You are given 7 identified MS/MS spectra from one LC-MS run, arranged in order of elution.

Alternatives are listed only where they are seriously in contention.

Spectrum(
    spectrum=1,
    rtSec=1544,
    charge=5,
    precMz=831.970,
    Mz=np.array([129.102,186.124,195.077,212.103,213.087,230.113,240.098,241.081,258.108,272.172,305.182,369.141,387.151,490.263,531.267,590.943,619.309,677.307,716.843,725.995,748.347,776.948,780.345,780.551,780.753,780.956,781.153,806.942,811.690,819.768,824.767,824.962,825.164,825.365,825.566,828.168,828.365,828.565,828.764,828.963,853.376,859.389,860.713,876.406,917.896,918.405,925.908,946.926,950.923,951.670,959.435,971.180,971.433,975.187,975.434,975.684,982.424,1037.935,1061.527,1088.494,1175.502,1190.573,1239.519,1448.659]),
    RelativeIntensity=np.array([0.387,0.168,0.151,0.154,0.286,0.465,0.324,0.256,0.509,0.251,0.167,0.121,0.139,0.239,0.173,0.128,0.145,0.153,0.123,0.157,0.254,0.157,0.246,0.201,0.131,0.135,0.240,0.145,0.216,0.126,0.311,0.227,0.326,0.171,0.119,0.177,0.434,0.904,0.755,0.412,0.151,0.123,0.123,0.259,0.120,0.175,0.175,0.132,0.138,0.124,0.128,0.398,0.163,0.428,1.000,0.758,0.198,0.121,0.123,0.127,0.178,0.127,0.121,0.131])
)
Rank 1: QEPTQEHKQEEGQKQEEQEEEQEEEGKQEEGQGTK isolated at M+1
Probability: 85%
Competing matches: nothing close
Chemical formula: C166H260N50O75
Share of listed intensity explained: 52%
Order not fixed by the main ion series: Q1-E2, P3-K14, E16-Q18, E21-Q22, G26-K27, G31-Q32, G33-K35
What each peak is: y1-H2O = 129.102, a2 = 230.113, b2-H2O = 240.098, b2-NH3 = 241.081, b2 = 258.108, y3 = 305.182, int. QEE-H2O = 369.141, int. QEE = 387.151, y5 = 490.263, y10^2 = 531.267, y6 = 619.309, y7 = 748.347, y14-NH3^2 = 780.345, precursor-H2O^5 = 828.168, precursor-NH3^5 = 828.365, precursor-NH3^5 13C = 828.565, precursor-NH3^5 13C2 = 828.764, precursor-NH3^5 13C3 = 828.963, y15^2 = 853.376, y8-NH3 = 859.389, y8 = 876.406, y16^2 = 917.896, y16^2 13C = 918.405, b16-NH3^2 = 959.435, y17^2 = 982.424, y18-NH3^2 = 1037.935, y10 = 1061.527, b9-H2O = 1088.494, y20^2 = 1175.502, y11 = 1190.573, y21^2 = 1239.519, y13 = 1448.659

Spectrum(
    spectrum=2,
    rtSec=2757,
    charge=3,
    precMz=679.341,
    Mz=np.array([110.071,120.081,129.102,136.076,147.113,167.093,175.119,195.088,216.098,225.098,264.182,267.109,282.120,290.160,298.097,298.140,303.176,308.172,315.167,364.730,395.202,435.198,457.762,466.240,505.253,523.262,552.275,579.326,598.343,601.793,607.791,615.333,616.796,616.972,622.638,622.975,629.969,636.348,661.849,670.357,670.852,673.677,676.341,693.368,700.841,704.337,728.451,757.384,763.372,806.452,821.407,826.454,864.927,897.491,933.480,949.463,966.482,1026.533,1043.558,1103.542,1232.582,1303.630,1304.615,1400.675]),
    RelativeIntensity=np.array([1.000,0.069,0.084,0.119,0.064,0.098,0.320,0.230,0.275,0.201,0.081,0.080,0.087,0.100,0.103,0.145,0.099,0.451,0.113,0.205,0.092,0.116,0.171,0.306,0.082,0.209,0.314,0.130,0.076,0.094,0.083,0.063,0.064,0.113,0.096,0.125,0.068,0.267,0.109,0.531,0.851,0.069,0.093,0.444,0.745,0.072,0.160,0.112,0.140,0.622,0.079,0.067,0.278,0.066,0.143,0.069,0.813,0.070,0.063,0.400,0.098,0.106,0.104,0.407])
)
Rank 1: LGHSGALPAEHC[Carbamidomethyl]INIYQR
Probability: 99%
Competing matches: nothing close
Chemical formula: C88H138N28O26S
Share of listed intensity explained: 72%
Order not fixed by the main ion series: L1-G2, G5-A6
What each peak is: imm(H) = 110.071, imm(Y) = 136.076, int. GH-CO = 167.093, y1 = 175.119, int. GH = 195.088, int. SGA = 216.098, int. HS = 225.098, int. EH = 267.109, int. GHS = 282.120, int. HC[Carbamidomethyl] = 298.097, int. PAE = 298.140, y2 = 303.176, b3 = 308.172, b4 = 395.202, int. PAEH = 435.198, y3 = 466.240, b6-H2O = 505.253, b6 = 523.262, y8^2 = 552.275, y4 = 579.326, y9-H2O^2 = 607.791, y9^2 = 616.796, y16^3 = 622.638, y16^3 13C = 622.975, b7 = 636.348, y5-NH3 = 676.341, y5 = 693.368, y11^2 = 700.841, y12^2 = 757.384, y6 = 806.452, y14^2 = 821.407, y15^2 = 864.927, b10 = 933.480, y7-NH3 = 949.463, y7 = 966.482, y8 = 1103.542, y9 = 1232.582, y10 = 1303.630, y11 = 1400.675

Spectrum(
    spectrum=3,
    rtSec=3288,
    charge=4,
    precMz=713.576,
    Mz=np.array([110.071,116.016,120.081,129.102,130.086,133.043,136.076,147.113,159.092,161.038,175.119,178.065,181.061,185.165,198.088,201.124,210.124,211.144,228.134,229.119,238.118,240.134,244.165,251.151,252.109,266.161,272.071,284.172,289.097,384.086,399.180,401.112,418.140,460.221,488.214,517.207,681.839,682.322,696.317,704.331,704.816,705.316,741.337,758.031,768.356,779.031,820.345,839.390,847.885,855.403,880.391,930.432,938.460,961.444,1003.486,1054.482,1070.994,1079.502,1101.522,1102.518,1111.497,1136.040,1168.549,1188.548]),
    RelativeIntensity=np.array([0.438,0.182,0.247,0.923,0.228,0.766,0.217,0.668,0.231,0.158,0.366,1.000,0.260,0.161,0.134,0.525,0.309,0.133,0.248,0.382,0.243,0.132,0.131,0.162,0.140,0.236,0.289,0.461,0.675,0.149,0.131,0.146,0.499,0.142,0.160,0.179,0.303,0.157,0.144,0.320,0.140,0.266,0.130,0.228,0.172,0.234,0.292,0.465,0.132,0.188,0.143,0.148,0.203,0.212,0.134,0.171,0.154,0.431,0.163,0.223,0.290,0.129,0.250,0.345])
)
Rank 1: C[Carbamidomethyl]QEVINWLDRNQM[Oxidation]AEKDEYEHK
Probability: 90%
Competing matches: nothing close
Chemical formula: C120H183N35O42S2
Share of listed intensity explained: 45%
Order not fixed by the main ion series: C1-Q2, L8-K16, E18-E20
What each peak is: imm(H) = 110.071, y1-H2O = 129.102, y1-NH3 = 130.086, a1 = 133.043, imm(Y) = 136.076, y1 = 147.113, imm(W) = 159.092, y2-H2O = 266.161, b2-NH3 = 272.071, y2 = 284.172, b2 = 289.097, b3-NH3 = 401.112, b3 = 418.140, b4 = 517.207, y5 = 705.316, y17^3 = 741.337, y18^3 = 779.031, y6 = 820.345, y15^2 = 961.444, y16^2 = 1054.482, y17-CH4SO^2 = 1079.502, y17^2 = 1111.497

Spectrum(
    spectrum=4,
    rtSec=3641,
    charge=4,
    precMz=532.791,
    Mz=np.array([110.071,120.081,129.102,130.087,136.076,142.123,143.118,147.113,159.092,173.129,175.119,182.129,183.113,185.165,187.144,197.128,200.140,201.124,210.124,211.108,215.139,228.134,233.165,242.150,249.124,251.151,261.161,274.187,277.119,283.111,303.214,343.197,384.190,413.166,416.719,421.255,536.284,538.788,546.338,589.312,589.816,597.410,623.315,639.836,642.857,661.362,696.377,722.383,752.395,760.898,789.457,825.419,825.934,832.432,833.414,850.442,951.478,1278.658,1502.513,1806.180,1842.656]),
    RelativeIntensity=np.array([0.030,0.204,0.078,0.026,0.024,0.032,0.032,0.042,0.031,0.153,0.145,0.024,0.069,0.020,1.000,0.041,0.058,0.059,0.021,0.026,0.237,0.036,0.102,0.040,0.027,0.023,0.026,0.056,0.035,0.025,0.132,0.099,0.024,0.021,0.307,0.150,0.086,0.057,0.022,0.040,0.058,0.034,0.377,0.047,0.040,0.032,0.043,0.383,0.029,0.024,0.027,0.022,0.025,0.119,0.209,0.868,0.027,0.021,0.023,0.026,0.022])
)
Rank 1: FITVFELTTSAEKDKDKR
Probability: 99%
Competing matches: nothing close
Chemical formula: C95H154N24O31
Share of listed intensity explained: 16%
Order not fixed by the main ion series: F1-I2, T3-F5, S10-E12, K15-D16
What each peak is: imm(F) = 120.081, y1 = 175.119, a2 = 233.165, b2 = 261.161, y2 = 303.214, y9^2 = 538.788, y4 = 546.338, y10^2 = 589.312, y10^2 13C = 589.816, y11^2 = 639.836, y5 = 661.362, y12^2 = 696.377, y13^2 = 760.898, y6 = 789.457, y11 = 1278.658

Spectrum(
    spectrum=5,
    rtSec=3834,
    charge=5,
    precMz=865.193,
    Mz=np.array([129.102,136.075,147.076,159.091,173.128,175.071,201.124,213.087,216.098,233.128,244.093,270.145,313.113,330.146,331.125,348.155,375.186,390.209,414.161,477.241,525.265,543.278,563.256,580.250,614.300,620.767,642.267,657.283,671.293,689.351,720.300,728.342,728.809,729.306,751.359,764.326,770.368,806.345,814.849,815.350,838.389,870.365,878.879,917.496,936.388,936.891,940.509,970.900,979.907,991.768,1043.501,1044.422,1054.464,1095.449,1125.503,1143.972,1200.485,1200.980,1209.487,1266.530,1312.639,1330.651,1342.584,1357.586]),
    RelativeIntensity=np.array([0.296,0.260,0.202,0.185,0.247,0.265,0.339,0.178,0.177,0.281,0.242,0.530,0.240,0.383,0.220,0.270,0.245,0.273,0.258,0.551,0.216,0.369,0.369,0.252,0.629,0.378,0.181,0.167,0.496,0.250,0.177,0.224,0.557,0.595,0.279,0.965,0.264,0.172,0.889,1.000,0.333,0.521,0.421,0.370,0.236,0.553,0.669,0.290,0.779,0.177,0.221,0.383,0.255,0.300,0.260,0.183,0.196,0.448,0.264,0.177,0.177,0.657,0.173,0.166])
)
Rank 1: SSISSVLKDPDSNPYSLLDNTESDQTADTDASESHHSTNR isolated at M+1
Probability: 90%
Competing matches: nothing close
Chemical formula: C175H274N52O76
Share of listed intensity explained: 82%
Order not fixed by the main ion series: I3-S4, S5-D9, P10-N13, P14-L18, D19-T21, S32-E33, T38-R40
What each peak is: imm(Y) = 136.075, a2 = 147.076, int. SI-CO = 173.128, b2 = 175.071, int. SI = 201.124, int. DP = 213.087, int. NT = 216.098, int. DQ = 244.093, b3-H2O = 270.145, int. DNT-H2O = 313.113, int. PYS-H2O = 330.146, int. DNT = 331.125, int. PYS = 348.155, b4 = 375.186, y3 = 390.209, int. PDSN = 414.161, y4 = 477.241, b6-H2O = 543.278, y10^2 = 563.256, y5 = 614.300, y11^2 = 620.767, y12^2 = 671.293, int. PYSLLD = 689.351, y13-NH3^2 = 720.300, y13^2 = 728.809, y13^2 13C = 729.306, y6 = 751.359, y14^2 = 764.326, y15-NH3^2 = 806.345, y15^2 = 814.849, y15^2 13C = 815.350, y7 = 838.389, y16-NH3^2 = 870.365, y16^2 = 878.879, b9 = 917.496, y17^2 = 936.388, y17^2 13C = 936.891, y18-H2O^2 = 970.900, y18^2 = 979.907, y19^2 = 1044.422, y9 = 1054.464, y10 = 1125.503, y22-H2O^2 = 1200.485, y22-NH3^2 = 1200.980, y22^2 = 1209.487, b13-H2O = 1312.639, b13 = 1330.651, y25-NH3^2 = 1357.586

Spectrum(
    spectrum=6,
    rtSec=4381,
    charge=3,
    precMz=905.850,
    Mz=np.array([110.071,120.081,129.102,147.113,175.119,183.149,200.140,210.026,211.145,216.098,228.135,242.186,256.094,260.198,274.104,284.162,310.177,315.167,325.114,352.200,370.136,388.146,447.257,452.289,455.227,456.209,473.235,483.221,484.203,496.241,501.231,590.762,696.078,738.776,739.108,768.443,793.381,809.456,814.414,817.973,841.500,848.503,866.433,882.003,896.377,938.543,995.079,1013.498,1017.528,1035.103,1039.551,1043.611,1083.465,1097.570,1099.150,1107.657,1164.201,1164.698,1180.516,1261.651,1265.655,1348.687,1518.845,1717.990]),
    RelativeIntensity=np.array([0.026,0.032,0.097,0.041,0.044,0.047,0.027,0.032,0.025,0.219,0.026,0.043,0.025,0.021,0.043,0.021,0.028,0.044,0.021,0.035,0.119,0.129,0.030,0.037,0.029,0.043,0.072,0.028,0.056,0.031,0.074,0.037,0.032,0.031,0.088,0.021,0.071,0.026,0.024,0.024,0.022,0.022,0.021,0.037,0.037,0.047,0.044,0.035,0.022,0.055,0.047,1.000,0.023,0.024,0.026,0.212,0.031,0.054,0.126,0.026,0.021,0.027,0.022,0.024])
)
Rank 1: GDTNIKPILQVINIRPITTGNSPPR isolated at M+1
Probability: 90%
Competing matches: nothing close
Chemical formula: C119H204N36O36
Share of listed intensity explained: 70%
Order not fixed by the main ion series: G1-T3, I12-R15, P16-P24
What each peak is: y1 = 175.119, int. PI-CO = 183.149, int. NI-CO = 200.140, int. PI = 211.145, int. TN = 216.098, int. NI = 228.135, int. IK = 242.186, b3-H2O = 256.094, b3 = 274.104, b6^2 = 315.167, y3-NH3 = 352.200, b4-H2O = 370.136, b4 = 388.146, int. PILQ = 452.289, a5 = 473.235, b5-H2O = 483.221, b5-NH3 = 484.203, b5 = 501.231, y14^2 = 768.443, y15-NH3^2 = 809.456, y15^2 = 817.973, y16^2 = 882.003, y17^2 = 938.543, y18^2 = 995.079, y19-NH3^2 = 1035.103, y10 = 1039.551, y19^2 = 1043.611, y20-NH3^2 = 1099.150, y20^2 = 1107.657, y21^2 = 1164.201, y21^2 13C = 1164.698, y14-NH3 = 1518.845

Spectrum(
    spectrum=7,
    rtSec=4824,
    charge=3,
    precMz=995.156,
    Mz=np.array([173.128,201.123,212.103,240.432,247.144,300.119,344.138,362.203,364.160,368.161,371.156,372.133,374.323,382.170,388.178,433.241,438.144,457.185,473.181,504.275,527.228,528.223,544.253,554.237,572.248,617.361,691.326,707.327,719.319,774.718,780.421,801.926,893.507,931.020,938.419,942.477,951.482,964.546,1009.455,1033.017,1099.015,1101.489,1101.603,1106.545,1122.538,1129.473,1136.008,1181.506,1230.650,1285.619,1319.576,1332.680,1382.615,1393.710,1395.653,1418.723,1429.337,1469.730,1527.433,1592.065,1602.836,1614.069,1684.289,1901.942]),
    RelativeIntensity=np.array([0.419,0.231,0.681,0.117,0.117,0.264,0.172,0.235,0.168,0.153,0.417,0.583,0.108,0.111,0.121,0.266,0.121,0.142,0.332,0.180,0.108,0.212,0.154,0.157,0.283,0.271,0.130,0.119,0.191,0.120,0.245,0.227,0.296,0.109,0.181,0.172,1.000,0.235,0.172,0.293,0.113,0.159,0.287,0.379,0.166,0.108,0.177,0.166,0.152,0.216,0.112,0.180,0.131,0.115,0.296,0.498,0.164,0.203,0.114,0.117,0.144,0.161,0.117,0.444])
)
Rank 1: SIPNC[Carbamidomethyl]TVFYPSDAISTEHAIYLAANTK
Probability: 99%
Competing matches: nothing close
Chemical formula: C133H203N33O43S
Share of listed intensity explained: 64%
Order not fixed by the main ion series: S1-I2, P3-C5, T6-V7, P10-D12, A13-I14, S15-T16, N25-K27
What each peak is: a2 = 173.128, b2 = 201.123, int. PN = 212.103, int. VF = 247.144, int. PSD = 300.119, y3 = 362.203, int. PSDA = 371.156, int. PNC[Carbamidomethyl] = 372.133, y4 = 433.241, int. PNC[Carbamidomethyl]T = 473.181, y5 = 504.275, a5 = 544.253, b5-H2O = 554.237, b5 = 572.248, y6 = 617.361, int. PNC[Carbamidomethyl]TVF = 719.319, y7 = 780.421, y15^2 = 801.926, y8 = 893.507, y18-H2O^2 = 942.477, y18^2 = 951.482, y9 = 964.546, y19^2 = 1033.017, y10 = 1101.603, y20^2 = 1106.545, y11 = 1230.650, y13 = 1418.723, y15 = 1602.836, y18 = 1901.942

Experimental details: The sample was obtained from Homo sapiens. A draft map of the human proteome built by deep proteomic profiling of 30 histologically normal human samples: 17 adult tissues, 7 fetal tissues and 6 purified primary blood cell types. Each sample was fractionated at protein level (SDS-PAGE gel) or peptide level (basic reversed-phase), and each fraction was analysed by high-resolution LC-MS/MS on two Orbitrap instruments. Experimental condition: clinical group: histologically normal; time: adult; material: ovary; extract: SDS-PAGE gel protein fractionation; method: gel fractionation, LTQ Orbitrap Elite; fraction: 12. Proteolysis was carried out with trypsin. Fragmentation method: HCD.